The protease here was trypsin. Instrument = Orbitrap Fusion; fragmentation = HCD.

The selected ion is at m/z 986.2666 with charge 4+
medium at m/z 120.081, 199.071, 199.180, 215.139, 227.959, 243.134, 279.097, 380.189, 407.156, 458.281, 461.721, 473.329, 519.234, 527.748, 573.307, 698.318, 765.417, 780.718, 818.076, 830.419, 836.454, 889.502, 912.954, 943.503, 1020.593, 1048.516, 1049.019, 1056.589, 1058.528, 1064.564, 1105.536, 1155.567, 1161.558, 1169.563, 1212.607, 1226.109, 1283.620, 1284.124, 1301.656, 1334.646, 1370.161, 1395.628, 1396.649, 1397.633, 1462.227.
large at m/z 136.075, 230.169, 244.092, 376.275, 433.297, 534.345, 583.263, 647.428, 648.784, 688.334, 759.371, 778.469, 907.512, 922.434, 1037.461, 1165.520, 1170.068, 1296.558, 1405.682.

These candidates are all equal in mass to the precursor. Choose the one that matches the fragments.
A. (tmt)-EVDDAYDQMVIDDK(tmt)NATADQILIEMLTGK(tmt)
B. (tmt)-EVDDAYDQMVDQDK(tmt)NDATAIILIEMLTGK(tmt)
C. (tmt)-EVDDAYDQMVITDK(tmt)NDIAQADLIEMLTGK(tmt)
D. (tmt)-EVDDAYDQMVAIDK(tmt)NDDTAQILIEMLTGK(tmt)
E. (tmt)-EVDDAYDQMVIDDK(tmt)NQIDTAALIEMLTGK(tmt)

E

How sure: almost certain, 99%
Peak labels:
- 136.075: immonium Y
- 215.139: int LT
- 230.169: tag ion
- 243.134: int IE
- 244.092: int DQ
- 279.097: int YD
- 376.275: y(1)
- 407.156: int YDQ
- 433.297: y(2)
- 458.281: b(2)
- 534.345: y(3)
- 573.307: b(3)
- 647.428: y(4)
- 688.334: b(4)
- 759.371: b(5)
- 778.469: y(5)
- 889.502: y(6)-H2O
- 907.512: y(6)
- 922.434: b(6)
- 1020.593: y(7)
- 1037.461: b(7)
- 1048.516: b(14) 2+
- 1049.019: b(14) 2+ 13C
- 1105.536: b(15) 2+
- 1165.520: b(8)
- 1169.563: b(16) 2+
- 1170.068: b(16) 2+ 13C
- 1226.109: b(17) 2+
- 1283.620: b(18) 2+
- 1284.124: b(18) 2+ 13C
- 1296.558: b(9)
- 1395.628: b(10)